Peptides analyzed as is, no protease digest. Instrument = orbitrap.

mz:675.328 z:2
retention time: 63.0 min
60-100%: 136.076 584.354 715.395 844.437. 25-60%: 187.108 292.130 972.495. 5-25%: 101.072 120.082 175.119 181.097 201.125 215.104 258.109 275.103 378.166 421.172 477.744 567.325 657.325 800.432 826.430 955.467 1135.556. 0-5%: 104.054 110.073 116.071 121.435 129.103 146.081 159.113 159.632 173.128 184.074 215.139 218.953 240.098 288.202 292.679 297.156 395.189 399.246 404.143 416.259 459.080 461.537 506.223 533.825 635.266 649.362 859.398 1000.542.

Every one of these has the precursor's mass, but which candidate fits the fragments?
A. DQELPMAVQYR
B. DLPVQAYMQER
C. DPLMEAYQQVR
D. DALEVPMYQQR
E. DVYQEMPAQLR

Answer E: DVYQEMPAQLR.

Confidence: 99%
Fragment annotation: 584.35 y5, 844.44 y7, 715.40 y6, 136.08 Imm-Y, 972.50 y8, 292.13 YQ internal, 187.11 a2, 1135.56 y9, 215.10 b2, 955.47 y8-NH3, 175.12 y1, 421.17 YQE internal, 258.11 QE internal, 101.07 Imm-Q, 378.17 b3, 567.33 y5-NH3, 477.74 y8-H2O²⁺, 826.43 y7-H2O, 292.68 y5²⁺, 288.20 y2, 297.16 PAQ internal, 240.10 QE-H2O internal, 635.27 b5, 416.26 y3, 506.22 b4, 104.05 Imm-M